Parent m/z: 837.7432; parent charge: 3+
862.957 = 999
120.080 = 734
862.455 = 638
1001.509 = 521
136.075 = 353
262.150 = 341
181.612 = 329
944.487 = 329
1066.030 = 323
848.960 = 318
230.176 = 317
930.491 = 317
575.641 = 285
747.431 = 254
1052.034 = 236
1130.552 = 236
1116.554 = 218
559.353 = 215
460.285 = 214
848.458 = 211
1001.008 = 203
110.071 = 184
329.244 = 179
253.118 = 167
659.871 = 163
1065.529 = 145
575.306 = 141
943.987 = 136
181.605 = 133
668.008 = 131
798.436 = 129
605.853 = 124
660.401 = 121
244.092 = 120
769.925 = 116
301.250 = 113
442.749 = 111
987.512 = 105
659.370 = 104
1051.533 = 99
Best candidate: [TMT6plex]-VMVTSHLGRPTEGEYNEEFS, 0.99
PTMs: a TMT 6/10/11-plex tag on the N-terminus; Theoretical neutral mass: 2510.1950 Da; Explained intensity: 52%; From protein: Phosphoglycerate kinase (pgk, Q8XD03); Organism: Escherichia coli; Neutral mass: 2510.208 Da; Residues whose order the peaks leave open: L7-R9, P10-E14, F19-S20
What each peak is:
immonium H	110.07
immonium F	120.08
immonium Y	136.08
y2+	253.12
a1+	301.25
b1+	329.24
b6++	442.75
b2+	460.29
b3+	559.35
b9++	605.85
b4+	660.40
b5+	747.43
b14++	862.46
b14++ M+1	862.96
b15++	943.99
b16++	1001.01
b17++	1065.53
b17++ M+1	1066.03

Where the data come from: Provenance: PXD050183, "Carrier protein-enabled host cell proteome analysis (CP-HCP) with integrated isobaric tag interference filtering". The specimen is from Escherichia coli. Sample conditions: strain: DH5-alpha; material: cell lysate digest; medium: LB broth. Proteins were digested with trypsin. Run on Orbitrap Fusion, fragmented with HCD.